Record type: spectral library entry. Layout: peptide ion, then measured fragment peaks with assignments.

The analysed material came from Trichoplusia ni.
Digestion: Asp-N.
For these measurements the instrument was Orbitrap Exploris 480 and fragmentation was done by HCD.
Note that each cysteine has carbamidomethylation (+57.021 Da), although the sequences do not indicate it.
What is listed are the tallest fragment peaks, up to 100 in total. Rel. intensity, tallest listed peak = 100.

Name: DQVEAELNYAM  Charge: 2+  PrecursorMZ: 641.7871
120.08;36
121.29;4
129.10;32
133.06;12
136.08;100 <immonium Y>
150.06;22 <y1>
165.05;6
182.08;7
183.15;6
194.83;4
198.09;4
200.14;6
201.12;8
221.10;13 <y2>
223.11;4
227.07;6 <b2-NH3>
228.13;10
235.11;6
244.09;34 <b2>
250.12;5
251.10;5
278.11;8
297.16;4
343.16;10 <b3>
365.13;5
379.13;9
387.11;7
388.13;7
402.69;5
422.64;14
429.20;5 <internal VEAE>
436.64;15
444.67;19
445.65;5
448.51;4
450.64;6
452.67;5
455.90;4
458.16;8
472.21;8 <b4>
494.15;47
503.16;9
526.21;24
543.24;7 <b5>
550.70;9
559.70;11
560.20;25
570.54;5
583.72;7
584.22;7
590.68;6
597.19;5
599.92;5
611.06;6
615.44;5
625.60;6
625.95;7
627.32;5
632.73;7
633.04;5
633.73;5
644.22;5
651.21;5
651.34;6
653.62;7
656.34;5
672.28;14 <b6>
674.93;7
676.07;5
677.35;9
683.35;7
696.21;5
697.93;6
711.61;5
755.05;6
773.21;6
783.54;5
783.91;6
785.37;10 <b7>
803.41;5
804.37;6
835.03;7
1119.92;5
ID confidence: very high, 99%

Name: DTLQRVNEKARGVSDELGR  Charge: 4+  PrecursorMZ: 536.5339
120.28;4
125.12;4
129.10;6
136.60;5
142.26;4
144.07;17
145.60;5
163.64;5
189.09;34 <a2>
201.12;15
217.08;16 <b2>
232.14;8 <y2>
244.63;5
312.16;5 <b3-H2O>
326.77;5
345.23;6 <y3>
367.24;5
499.03;5
503.53;6
508.03;9
510.28;5
528.04;8
530.28;10 <y10++>
562.64;16 <y15+++>
594.33;19 <y11++>
599.32;7
599.65;17
605.33;61 <y16+++>
623.30;6
631.34;10
632.01;9
637.02;9
637.35;16
638.01;7
643.02;100 <y17+++>
658.85;6 <y12++>
671.03;9
676.70;16 <y18+++>
680.03;8
680.71;7
715.88;8 <y13++>
835.44;6 <b15++>
1649.30;5
ID confidence: very high, 99%

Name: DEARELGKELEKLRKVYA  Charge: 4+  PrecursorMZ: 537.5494
129.10;100
136.08;69 <immonium Y>
181.06;18
186.12;22 <internal GK>
199.07;12
215.14;12
217.08;61 <a2>
245.08;31 <b2>
253.12;41 <y2>
301.13;7 <b5++>
343.68;23
357.19;8 <internal EAR>
439.29;12 <y7++>
453.94;9
460.28;7
467.78;8
468.03;7
470.27;14 <internal AREL>
472.21;9 <b4>
475.03;9
475.28;9
476.53;21 <y16++++>
476.78;15 <y16++++ M+1>
478.62;12 <y12+++>
486.78;7
498.82;8
499.78;8
503.80;10 <y8++>
504.04;12
504.29;16
505.75;9 <b9-H2O++>
508.29;54
508.54;45
508.79;56 <y17++++>
511.29;8
511.54;8
514.75;20 <b9++>
515.29;35
515.54;42
516.32;19 <y13+++>
516.65;21 <y13+++ M+1>
519.79;7
520.04;21
520.29;11
522.54;7
526.05;10
526.30;11
527.30;7
528.79;11
529.04;7
533.05;13 <precursor-H2O++++>
533.30;45 <precursor-NH3++++>
533.55;29 <precursor-NH3++++ M+1>
542.01;7
551.34;8 <y9-H2O++>
560.35;29 <y9++>
566.35;10
573.26;14 <a5>
580.34;7
588.02;8
591.37;11
596.03;8
599.34;17 <b15+++>
601.26;54 <b5>
605.36;19
605.69;26
611.36;19 <y15+++>
615.87;22 <y10-H2O++>
623.03;15
623.37;26
624.87;59 <y10++>
626.36;15
629.37;20
632.36;28 <b16+++>
635.04;66 <y16+++>
639.04;7
648.71;11
655.39;16
658.91;7
672.39;10
672.90;11
677.39;9
677.72;13
681.38;6
686.35;9 <a6>
686.72;23 <b17+++>
688.92;9 <y11++>
689.42;13 <y11++ M+1>
692.72;7
693.05;19
714.34;23 <b6>
717.43;35 <y12++>
743.37;7 <a7>
749.47;19 <y6>
771.36;40 <b7>
788.39;9
877.56;14 <y7>
899.46;10 <b8>
917.56;7
1006.60;13 <y8>
ID confidence: very high, 99%

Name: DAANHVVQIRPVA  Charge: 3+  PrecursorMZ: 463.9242
120.08;10
129.10;11
136.08;26
151.72;8
154.26;7
159.08;100 <a2>
187.07;23 <b2>
197.13;10 <internal PV>
201.12;12
252.11;17 <internal NH>
275.13;12
318.99;8
323.15;29 <internal ANH>
329.49;9
343.52;9
394.18;8 <internal AANH>
422.22;16 <internal ANHV>
442.28;11 <y4>
509.21;9 <b5>
509.81;12 <y9++>
555.36;36 <y5>
683.42;32 <y6>
782.49;63 <y7>
881.56;28 <y8>
932.64;8
ID confidence: very high, 99%

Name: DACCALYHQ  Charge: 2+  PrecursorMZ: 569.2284
129.10;84
133.04;100 <immonium C(cam)>
159.08;22 <a2>
187.07;34 <b2>
210.03;41
260.56;17
284.14;62 <y2>
328.51;40
329.02;44
330.51;26
334.22;18
347.10;35 <b3>
367.66;19
447.20;34 <y3>
495.76;32
517.09;19
572.16;20
604.77;21
612.67;22
631.32;22 <y5>
736.01;20
791.36;26
843.40;24
850.59;17
994.22;18
1097.58;18
ID confidence: very high, 99%